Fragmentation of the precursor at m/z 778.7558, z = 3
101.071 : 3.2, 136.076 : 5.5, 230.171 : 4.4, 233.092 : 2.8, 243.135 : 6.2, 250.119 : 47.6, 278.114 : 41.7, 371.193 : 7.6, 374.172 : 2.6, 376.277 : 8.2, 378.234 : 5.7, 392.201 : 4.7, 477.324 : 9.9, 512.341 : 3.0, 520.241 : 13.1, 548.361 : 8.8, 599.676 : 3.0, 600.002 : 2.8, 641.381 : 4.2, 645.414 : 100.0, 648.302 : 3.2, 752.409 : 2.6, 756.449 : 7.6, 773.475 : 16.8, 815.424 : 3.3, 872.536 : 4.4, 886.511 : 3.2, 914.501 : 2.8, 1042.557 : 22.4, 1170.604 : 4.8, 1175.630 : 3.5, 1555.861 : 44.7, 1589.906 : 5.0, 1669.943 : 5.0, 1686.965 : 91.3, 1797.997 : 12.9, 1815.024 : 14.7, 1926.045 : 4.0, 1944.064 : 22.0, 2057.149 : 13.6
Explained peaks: y1+ +K(+229.16) at 376.277, y2+ +T at 477.324, y3+ +A at 548.361, y4+ +P at 645.414, y5+ +Q at 773.475, y6+ +V at 872.536, y8+ +EC(+71.04) at 1175.630, y10+ +GK(+229.16) at 1589.906, y11+ +P at 1686.965, y12+ +Q at 1815.024, y13+ +E at 1944.064, y14+ +L at 2057.149, b2+ +NY at 278.114, b4+ +LE at 520.241, b5+ +Q at 648.302, y5-NH3+ at 756.449, y5-H2O++ at 378.234, y11-NH3+ at 1669.943, y12-NH3+ at 1797.997, y13-H2O+ at 1926.045, b3-NH3+ at 374.172, a2+ at 250.119, int. LE at 243.135, int. LEQ at 371.193, int. PGK(+229.16) at 512.341, int. PGK(+229.16)E at 641.381, int. PGK(+229.16)EC(+71.04)V at 914.501, immonium Q at 101.071, immonium Y at 136.076, intact tag at 230.171
Candidate sequences:
* NYLEQPGK(+229.16)EC(+71.04)VQPATK(+229.16) | 99%
Calculated mass: 2333.2455 Da
Mass error: +0.0 ppm
Bonds covered: 12 of 15
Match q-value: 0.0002
Protein's organism: Mus musculus
Measured neutral mass: 2333.246 Da
Residues whose order the peaks leave open: N1-Y2, G7-K8, E9-C10

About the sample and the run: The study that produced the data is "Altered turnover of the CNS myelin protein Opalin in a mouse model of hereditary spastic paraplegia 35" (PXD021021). The sample was prepared from Mus musculus. Proteins were proteolysed with trypsin. Which instrument? LTQ Orbitrap Velos. Processing: isotope clusters collapsed and converted to charge 1; other peaks left as measured.